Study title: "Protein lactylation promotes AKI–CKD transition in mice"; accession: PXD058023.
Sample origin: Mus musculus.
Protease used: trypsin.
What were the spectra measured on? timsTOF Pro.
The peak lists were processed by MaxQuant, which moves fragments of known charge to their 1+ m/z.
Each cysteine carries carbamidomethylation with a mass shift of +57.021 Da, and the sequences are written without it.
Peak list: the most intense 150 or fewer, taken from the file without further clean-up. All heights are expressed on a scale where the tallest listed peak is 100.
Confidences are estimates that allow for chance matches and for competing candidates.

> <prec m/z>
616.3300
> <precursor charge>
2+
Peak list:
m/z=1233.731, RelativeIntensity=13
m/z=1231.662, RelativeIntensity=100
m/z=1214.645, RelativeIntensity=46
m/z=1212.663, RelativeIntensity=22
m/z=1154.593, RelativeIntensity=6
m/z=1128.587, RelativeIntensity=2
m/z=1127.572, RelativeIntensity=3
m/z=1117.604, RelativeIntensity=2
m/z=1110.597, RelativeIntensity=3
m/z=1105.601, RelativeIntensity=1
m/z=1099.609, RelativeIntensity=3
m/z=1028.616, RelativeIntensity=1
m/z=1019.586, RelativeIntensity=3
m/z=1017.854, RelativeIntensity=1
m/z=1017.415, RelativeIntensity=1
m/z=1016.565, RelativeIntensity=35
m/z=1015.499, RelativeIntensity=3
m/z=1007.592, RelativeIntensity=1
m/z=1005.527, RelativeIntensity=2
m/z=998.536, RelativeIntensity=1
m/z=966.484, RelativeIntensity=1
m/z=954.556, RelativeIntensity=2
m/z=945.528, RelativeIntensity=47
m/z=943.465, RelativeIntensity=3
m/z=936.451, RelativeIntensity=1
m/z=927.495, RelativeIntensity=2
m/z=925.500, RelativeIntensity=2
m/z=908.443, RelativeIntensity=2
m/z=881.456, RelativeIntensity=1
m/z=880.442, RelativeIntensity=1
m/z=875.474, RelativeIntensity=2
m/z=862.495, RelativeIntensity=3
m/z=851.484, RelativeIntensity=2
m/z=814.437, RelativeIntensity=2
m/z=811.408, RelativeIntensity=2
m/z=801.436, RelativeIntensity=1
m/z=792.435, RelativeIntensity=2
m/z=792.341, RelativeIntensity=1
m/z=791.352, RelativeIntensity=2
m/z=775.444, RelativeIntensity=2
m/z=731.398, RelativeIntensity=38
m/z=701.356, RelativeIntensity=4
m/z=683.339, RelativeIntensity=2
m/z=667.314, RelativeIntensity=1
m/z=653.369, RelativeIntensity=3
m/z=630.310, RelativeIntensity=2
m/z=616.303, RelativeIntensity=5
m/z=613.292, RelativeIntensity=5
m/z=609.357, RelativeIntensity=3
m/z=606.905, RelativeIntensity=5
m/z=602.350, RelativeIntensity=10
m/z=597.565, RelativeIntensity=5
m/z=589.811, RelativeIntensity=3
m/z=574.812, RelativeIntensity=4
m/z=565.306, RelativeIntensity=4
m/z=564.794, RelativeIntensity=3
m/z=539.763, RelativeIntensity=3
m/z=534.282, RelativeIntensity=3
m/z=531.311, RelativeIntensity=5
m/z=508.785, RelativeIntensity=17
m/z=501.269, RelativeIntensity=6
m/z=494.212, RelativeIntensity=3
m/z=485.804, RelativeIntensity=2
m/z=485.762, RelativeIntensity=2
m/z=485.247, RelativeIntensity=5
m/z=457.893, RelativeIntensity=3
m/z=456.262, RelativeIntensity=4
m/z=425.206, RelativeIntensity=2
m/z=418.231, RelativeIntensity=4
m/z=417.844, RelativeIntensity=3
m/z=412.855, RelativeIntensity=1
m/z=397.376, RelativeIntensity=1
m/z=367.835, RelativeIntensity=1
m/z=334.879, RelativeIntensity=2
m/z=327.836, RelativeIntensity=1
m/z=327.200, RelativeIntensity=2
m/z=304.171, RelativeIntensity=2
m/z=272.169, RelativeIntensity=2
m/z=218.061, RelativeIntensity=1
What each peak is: y4 at 418.231 | y5 at 531.311 | y6 at 602.350 | y7 at 731.398 | y8 at 945.528 | y9 at 1016.565 | y9++ at 508.785 | y10 at 1117.604 | b4 at 501.269 | b5 at 630.310 | b6 at 701.356 | b7 at 814.437 | b8 at 943.465 | y9-H2O at 998.536 | y10-H2O at 1099.609 | b5-NH3 at 613.292 | b6-H2O at 683.339 | b10-H2O++ at 534.282 | precursor at 1231.662
Interpretation: NTAK[hydroxyisobutyryl]EALEAAK
Estimated confidence: probable
Mods: hydroxyisobutyrylation on K4
Formula: C52H90N14O20
Calculated mass: 1230.6456 Da
Error: -0.1 ppm
Matched intensity: 58%
Cleavages seen: 8 of 10
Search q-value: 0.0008
Taxon: Mus musculus
Measured neutral mass: 1230.645 Da
Termini: one end was not made by the enzyme
Order taken from the database: A9-K11